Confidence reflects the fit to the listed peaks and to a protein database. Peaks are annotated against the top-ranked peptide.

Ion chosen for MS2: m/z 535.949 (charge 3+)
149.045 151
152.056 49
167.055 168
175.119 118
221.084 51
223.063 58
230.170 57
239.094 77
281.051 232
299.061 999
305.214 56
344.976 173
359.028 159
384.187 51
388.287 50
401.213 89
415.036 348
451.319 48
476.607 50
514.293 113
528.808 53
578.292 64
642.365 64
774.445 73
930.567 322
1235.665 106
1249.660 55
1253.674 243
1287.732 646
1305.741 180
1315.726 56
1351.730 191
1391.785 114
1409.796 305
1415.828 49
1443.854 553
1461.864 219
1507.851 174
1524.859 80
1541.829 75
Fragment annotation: y1+ +R = 175.12 | y3+ +PE = 401.21 | y5+ +PK[TMTpro] = 930.57 | y3-NH3+ = 384.19 | y7-H3PO4++ = 528.81 | b3-H3PO4+ = 578.29 | intact tag = 305.21
Peptide matches:
1) [TMTpro]-M[Oxidation]GS[Phospho]PK[TMTpro]PER	0.90
Bond coverage: 3 of 7
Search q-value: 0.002
Protein match: Zinc finger CCCH domain-containing protein 18 (Zc3h18, Q0P678)
Position in protein: 861-868
Organism: Mus musculus
Precursor neutral mass: 1604.825 Da
Residues whose order the peaks leave open: M1-S3, P4-K5, P6-E7

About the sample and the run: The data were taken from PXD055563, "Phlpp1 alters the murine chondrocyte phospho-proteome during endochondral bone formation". Sample from Mus musculus. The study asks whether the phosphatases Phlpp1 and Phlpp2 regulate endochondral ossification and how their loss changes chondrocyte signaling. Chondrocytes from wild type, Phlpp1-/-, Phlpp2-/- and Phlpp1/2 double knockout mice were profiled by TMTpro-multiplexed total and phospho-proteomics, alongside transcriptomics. Enzyme used for proteolysis: trypsin. Spectra from Orbitrap Fusion Lumos.